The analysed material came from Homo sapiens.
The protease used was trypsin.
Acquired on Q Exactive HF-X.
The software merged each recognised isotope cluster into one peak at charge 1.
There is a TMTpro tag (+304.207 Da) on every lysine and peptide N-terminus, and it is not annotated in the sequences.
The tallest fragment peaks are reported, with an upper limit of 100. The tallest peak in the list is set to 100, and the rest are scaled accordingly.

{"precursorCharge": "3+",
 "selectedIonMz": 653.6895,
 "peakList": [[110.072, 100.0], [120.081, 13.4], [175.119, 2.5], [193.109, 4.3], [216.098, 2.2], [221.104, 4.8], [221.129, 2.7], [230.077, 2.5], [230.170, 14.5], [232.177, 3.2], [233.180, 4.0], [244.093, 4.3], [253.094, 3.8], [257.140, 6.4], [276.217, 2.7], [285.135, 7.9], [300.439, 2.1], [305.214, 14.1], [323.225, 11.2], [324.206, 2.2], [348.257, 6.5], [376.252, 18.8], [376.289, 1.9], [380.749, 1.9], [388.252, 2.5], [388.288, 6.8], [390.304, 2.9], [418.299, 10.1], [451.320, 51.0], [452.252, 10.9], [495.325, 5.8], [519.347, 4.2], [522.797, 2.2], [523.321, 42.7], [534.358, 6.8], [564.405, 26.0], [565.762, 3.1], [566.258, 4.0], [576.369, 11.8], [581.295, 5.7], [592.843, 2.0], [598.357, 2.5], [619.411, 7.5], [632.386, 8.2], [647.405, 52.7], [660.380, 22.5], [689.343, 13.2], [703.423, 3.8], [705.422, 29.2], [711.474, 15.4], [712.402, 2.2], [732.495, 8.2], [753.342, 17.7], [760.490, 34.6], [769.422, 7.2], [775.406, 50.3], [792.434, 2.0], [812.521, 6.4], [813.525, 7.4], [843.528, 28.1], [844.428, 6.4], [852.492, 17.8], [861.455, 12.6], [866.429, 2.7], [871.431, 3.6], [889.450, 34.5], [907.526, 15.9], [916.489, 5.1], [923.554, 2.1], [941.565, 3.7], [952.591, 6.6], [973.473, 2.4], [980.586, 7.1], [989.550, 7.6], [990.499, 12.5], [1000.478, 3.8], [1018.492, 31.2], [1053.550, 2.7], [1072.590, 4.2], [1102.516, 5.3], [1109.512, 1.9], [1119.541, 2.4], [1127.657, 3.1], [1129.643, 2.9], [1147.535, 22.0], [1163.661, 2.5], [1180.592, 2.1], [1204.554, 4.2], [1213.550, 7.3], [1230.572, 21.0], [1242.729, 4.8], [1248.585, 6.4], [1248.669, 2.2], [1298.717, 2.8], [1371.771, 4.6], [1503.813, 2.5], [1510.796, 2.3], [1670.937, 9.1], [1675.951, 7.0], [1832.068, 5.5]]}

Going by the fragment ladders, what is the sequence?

Given a precursor m/z of 653.6895 and a charge of 3+, the neutral mass equals 1958.047 Da.

y series, read from the C-terminus, beginning at water plus a proton (19.018):
y1 451.320: +432.302 = K(+304.21)
y2 564.405: +113.085 = L/I
y3 711.474: +147.069 = F
y4 812.521: +101.047 = T
y5 941.565: +129.044 = E
Remaining mass between the last y ion and MH+: 1017.49 = a stretch that the mass alone does not identify

b fragments, read from the N-terminus, starting with one proton (1.007):
b1 376.252: +375.245 = A with the terminal +304.21
b2 523.321: +147.069 = F
b3 660.380: +137.059 = H
b4 775.406: +115.026 = D
b5 889.450: +114.044 = N
b6 1018.492: +129.042 = E
b7 1147.535: +129.043 = E
b8 1248.585: +101.050 = T
Delta mass, final b ion to full peptide (MH+ minus water): 692.46 = a stretch that the mass alone does not identify

Spectrum assigned to AFHDNEETFLK (calc. 1958.039 Da). The steps do not tell L from I, so the letters chosen there are not shown by the ladders.

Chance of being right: 99%
Fragment annotation:
ion	m/z
y1	451.320
y2	564.405
y3	711.474
y4	812.521
y5	941.565
b1	376.252
b2	523.321
b3	660.380
b4	775.406
b5	889.450
b6	1018.492
b7	1147.535
b8	1248.585
y5-H2O	923.554
b5-H2O	871.431
b6-H2O	1000.478
b7-NH3++	565.762
b8-H2O	1230.572
a1	348.257
a2	495.325
a3	632.386
a5	861.455
a6	990.499
a7	1119.541
internal NE-CO	216.098
internal DN	230.077
internal NE	244.093
internal HD	253.094
internal FH-CO	257.140
internal FH	285.135
imm(H)	110.072
imm(F)	120.081
intact tag	305.214